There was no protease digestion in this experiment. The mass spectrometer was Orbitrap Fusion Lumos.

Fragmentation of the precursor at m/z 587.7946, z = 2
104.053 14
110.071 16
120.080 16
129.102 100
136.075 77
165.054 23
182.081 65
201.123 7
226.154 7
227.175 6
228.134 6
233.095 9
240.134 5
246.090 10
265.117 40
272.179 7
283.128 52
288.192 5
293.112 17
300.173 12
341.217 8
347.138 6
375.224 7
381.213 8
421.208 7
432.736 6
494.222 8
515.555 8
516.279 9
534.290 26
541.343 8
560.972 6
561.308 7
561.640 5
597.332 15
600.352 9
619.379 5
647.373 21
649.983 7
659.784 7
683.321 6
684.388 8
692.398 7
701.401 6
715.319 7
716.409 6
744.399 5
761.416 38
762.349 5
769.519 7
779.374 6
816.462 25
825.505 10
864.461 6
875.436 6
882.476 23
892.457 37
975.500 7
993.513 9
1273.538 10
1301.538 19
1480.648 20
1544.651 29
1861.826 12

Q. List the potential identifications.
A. {"YEKLINMTY": "99%"}

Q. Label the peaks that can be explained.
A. 136.075 -> Y immonium, 182.081 -> y1, 283.128 -> y2, 265.117 -> a2, 761.416 -> b6, 892.457 -> b7, 534.290 -> b4, 882.476 -> y7, 647.373 -> b5, 293.112 -> b2, 104.053 -> M immonium, 246.090 -> internal-NM, 516.279 -> b4-H2O, 993.513 -> b8, 233.095 -> internal-MT, 341.217 -> internal-LIN, 381.213 -> b6 2+, 421.208 -> b3, 975.500 -> b8-H2O, 864.461 -> y7-H2O, 875.436 -> b7-NH3, 227.175 -> internal-LI, 432.736 -> y7-H2O 2+, 347.138 -> internal-NMT, 228.134 -> internal-IN, 619.379 -> a5

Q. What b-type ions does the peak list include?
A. b2, b3, b4, b5, b6, b7 and b8.

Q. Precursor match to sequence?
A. The mass error is +0.6 ppm, as the calculated m/z is 587.7943.

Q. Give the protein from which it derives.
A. MAP kinase-activating death domain protein (MADD, Q8WXG6, Homo sapiens), residues 1480 to 1488.